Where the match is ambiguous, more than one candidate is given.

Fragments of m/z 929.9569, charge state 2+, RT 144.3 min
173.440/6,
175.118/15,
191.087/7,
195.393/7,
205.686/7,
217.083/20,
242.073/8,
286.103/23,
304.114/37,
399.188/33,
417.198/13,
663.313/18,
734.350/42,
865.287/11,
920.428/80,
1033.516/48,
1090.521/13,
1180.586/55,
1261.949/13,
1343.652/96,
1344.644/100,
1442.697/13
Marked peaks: 175.118: y1, 663.313: y5, 734.350: y6, 920.428: y7, 1033.516: y8, 1180.586: y9, 1343.652: y10, 1442.697: y11, 217.083: b2, 304.114: b3, 417.198: b4, 286.103: b3-H2O, 399.188: b4-H2O
Likeliest peptide: TDSLVYFLWAMDEIR
Posterior probability: 99%
Formula: C86H127N19O25S
Cleavages seen: 10 of 14
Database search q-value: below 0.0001
Protein: tRNA (guanine-N(7)-)-methyltransferase (trmB, Q6MQU0)
Protein's organism: Bdellovibrio bacteriovorus
Precursor neutral mass: 1857.899 Da

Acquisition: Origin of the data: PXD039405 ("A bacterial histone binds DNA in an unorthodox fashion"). Recorded for this sample: organism: Bdellovibrio bacteriovorus; material: cells; extract: whole cell extract; method: Q Exactive, HCD, 120 min gradient. The protease used was trypsin. Precursor fragmentation: HCD.